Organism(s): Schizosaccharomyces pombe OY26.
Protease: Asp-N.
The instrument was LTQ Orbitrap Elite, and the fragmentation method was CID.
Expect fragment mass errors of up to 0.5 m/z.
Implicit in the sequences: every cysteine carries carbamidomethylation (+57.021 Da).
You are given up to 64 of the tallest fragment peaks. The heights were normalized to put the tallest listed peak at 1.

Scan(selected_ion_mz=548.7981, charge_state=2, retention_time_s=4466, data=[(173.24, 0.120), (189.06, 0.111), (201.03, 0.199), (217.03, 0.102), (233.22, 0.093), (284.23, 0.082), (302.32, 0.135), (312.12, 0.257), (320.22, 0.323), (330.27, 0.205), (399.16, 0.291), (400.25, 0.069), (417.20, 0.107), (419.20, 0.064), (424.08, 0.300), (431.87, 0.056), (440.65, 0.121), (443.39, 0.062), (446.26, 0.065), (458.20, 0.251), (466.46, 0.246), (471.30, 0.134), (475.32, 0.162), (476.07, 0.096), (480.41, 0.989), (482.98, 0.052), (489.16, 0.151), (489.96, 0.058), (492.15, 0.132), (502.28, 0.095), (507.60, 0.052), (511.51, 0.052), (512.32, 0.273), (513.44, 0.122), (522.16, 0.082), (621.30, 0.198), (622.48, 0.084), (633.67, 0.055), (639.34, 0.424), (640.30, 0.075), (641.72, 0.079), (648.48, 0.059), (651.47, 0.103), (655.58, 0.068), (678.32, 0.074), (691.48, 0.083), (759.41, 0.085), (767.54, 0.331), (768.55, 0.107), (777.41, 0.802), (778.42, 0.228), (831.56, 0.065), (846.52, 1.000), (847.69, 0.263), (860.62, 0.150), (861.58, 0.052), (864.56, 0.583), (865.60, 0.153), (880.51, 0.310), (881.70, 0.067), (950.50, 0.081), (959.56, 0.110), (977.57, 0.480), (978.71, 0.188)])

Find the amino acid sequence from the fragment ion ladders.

The precursor sits at m/z 548.7981 with charge 2+, so the neutral mass is 1095.582 Da.

From the C-terminus, the y series, with water plus one proton (19.018) as its origin:
y2 233.22: +214.20 = a mass that would fit D + V, or L/I + T
y3 320.22: +87.00 = S
y4 419.20: +98.98 = V
y6 639.34: +220.14 = a mass that would fit G + Y
y7 767.54: +128.20 = K/Q
y8 880.51: +112.97 = L/I
What remains between the final y ion and the whole peptide (MH+)? 216.08 = a mass that would fit D + T, or E + S

From the N-terminus, the b series, with one proton (1.007) as its origin:
b2 217.03: +216.02 = a mass that would fit D + T, or E + S
b3 330.27: +113.24 = L/I
b4 458.20: +127.93 = K/Q
b5 621.30: +163.10 = Y
b6 678.32: +57.02 = G
b7 777.41: +99.09 = V
b8 864.56: +87.15 = S
b9 977.57: +113.01 = L/I
Last b ion to whole peptide (MH+, less water): 101.01 = T

What the steps support is <216.02>L(K/Q)YGVSLT; they leave the rest open. Any L could be I.

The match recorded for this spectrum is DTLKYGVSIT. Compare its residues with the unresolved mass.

DT accounts for the 216.02 gap (calc. 216.075).
Calculated mass 1095.581 Da; observed 1095.582 Da.

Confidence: near certain, 99%
Fragment annotation: a2 (189.06); b2 (217.03); y2 (233.22); b3-H2O (312.12); y3 (320.22); b3 (330.27); y4 (419.20); y8-H2O++ (431.87); b4 (458.20); b5 (621.30); b5 isotope (622.48); y6 (639.34); y6 isotope (640.30); b6 (678.32); b7-H2O (759.41); y7 (767.54); y7 isotope (768.55); b7 (777.41); b7 isotope (778.42); b8-H2O (846.52); b8-H2O isotope (847.69); b8 (864.56); b8 isotope (865.60); y8 (880.51); y8 isotope (881.70); b9-H2O (959.56); b9 (977.57); b9 isotope (978.71)